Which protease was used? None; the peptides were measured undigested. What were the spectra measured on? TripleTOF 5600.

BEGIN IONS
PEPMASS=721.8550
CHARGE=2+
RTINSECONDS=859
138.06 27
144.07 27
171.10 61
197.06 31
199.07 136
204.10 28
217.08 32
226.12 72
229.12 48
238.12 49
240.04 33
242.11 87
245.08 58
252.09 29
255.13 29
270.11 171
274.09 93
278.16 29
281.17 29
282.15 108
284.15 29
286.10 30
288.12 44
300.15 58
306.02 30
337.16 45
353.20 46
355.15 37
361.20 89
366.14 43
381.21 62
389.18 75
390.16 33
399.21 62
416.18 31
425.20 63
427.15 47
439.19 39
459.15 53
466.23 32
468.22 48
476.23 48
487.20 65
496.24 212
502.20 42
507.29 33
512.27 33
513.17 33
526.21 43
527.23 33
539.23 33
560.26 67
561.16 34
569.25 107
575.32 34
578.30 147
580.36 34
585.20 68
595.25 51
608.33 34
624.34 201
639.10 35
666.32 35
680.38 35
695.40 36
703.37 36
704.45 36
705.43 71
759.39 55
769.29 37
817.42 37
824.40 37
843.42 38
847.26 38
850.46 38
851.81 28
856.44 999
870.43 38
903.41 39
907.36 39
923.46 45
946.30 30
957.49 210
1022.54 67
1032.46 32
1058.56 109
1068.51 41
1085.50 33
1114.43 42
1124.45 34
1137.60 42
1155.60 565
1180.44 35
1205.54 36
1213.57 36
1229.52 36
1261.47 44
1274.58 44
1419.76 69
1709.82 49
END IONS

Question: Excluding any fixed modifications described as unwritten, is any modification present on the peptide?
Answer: Yes; acetylation on the N-terminus.

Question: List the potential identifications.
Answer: (ac)-SSAPTTPPSVDKVD, 99%

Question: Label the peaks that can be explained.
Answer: 361.20 (y3), 476.23 (y4), 575.32 (y5), 759.39 (y7), 856.44 (y8), 957.49 (y9), 1058.56 (y10), 1155.60 (y11), 578.30 (y11²⁺), 217.08 (b2), 288.12 (b3), 1137.60 (y11-H2O), 199.07 (b2-H2O), 270.11 (b3-H2O), 468.22 (b5-H2O), 569.25 (b6-H2O), 666.32 (b7-H2O), 381.21 (PPSV internal), 496.24 (PPSVD internal), 624.34 (PPSVDK internal)